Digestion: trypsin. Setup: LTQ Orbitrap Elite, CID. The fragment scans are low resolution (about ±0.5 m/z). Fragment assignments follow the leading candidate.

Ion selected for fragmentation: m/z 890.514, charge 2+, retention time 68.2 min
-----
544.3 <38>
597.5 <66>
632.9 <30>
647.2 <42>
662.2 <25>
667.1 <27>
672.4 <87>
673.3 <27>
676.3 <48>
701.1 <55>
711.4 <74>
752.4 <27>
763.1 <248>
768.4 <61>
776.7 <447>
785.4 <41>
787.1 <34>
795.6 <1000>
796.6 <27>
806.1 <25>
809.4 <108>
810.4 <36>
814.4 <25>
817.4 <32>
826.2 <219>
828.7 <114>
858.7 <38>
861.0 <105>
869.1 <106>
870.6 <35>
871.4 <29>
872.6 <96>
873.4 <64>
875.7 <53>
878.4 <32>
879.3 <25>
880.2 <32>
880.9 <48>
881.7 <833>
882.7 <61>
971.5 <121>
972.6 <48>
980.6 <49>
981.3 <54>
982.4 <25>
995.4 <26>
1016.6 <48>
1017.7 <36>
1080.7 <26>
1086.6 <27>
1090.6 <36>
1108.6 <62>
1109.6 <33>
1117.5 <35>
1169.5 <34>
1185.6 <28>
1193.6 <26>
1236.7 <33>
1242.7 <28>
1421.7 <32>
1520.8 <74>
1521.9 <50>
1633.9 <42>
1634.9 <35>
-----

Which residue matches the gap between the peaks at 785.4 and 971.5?
Gap 186.1: tryptophan (W), residue mass 186.1.

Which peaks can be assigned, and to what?
544.3,y6
672.4,y8
785.4,y9
971.5,y10
1086.6,y11
1242.7,y12
776.7,y15++
826.2,y16++
809.4,b7
995.4,b8
1108.6,b9
1236.7,b11
1421.7,b14
1520.8,b15
1090.6,b9-H2O
881.7,precursor-H2O++
673.3,y8 13C
810.4,b7 13C
972.6,y10 13C
1109.6,b9 13C
1521.9,b15 13C

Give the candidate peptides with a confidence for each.
1) EVPLVRDWLGAGGAVLK: very high

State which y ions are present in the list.
y6, y8, y9, y10, y11, y12, y15 and y16.

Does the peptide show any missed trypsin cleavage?
missed=1; after R6.

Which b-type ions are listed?
b7, b8, b9, b11, b14 and b15.

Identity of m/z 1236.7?
m/z 1236.7: b11, the first 11 residues (EVPLVRDWLGA), charge 1+.